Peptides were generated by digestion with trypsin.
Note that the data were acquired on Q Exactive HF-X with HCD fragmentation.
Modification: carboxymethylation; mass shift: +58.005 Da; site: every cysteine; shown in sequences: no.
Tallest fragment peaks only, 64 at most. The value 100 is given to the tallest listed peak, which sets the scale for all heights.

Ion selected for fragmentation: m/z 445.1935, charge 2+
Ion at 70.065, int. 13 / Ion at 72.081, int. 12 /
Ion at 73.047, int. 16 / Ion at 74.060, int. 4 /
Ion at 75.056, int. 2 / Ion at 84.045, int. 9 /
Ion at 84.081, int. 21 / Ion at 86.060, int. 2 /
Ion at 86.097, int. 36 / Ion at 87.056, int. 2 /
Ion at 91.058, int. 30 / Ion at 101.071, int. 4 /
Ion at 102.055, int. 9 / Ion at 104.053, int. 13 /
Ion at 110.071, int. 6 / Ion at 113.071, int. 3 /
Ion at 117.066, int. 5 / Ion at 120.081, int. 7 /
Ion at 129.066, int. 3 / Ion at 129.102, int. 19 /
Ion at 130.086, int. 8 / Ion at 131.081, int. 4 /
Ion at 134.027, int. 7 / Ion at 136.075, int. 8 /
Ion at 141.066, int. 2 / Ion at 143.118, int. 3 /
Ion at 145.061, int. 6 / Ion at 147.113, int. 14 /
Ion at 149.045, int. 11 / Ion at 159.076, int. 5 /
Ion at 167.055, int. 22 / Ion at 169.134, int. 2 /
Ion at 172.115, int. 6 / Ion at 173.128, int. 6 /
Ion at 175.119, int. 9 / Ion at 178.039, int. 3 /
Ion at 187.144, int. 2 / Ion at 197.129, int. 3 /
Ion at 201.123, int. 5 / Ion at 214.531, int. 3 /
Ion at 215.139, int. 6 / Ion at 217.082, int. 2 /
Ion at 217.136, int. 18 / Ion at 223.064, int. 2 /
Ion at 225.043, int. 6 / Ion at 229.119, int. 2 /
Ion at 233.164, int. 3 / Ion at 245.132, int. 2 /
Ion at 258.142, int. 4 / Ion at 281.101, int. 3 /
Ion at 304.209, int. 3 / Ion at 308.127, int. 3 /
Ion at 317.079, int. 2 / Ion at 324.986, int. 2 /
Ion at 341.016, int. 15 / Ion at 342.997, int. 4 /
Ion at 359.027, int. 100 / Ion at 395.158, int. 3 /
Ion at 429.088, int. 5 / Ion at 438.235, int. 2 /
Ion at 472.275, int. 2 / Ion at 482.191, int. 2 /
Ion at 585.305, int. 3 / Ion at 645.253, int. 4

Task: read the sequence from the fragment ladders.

Neutral mass 888.372 Da (precursor m/z 445.1935, 2+).

y series, read from the C-terminus, starting from water plus a proton (19.018):
y1 147.113: +128.095 = K
y2 308.127: +161.014 = C(+58.01)
y3 395.158: +87.031 = S
y4 482.191: +87.033 = S
y5 645.253: +163.062 = Y
Spacing between the final y ion and MH+: 244.13 = a gap that may be F + P, or L/I + M (this step gives no order)

Putting the steps together: <gap 244.13>YSSCK. This is not a full sequence.

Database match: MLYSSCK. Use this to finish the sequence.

244.13 = ML (calculated 244.125)
Calculated mass 888.372 Da; observed 888.372 Da.

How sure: firm, 99%
Matched peaks: {"147.113": "y1", "308.127": "y2", "395.158": "y3", "482.191": "y4", "645.253": "y5", "245.132": "b2", "129.102": "y1-H2O", "130.086": "y1-NH3", "217.136": "a2", "84.081": "K-NH3 immonium", "86.097": "L/I immonium", "104.053": "M immonium", "136.075": "Y immonium"}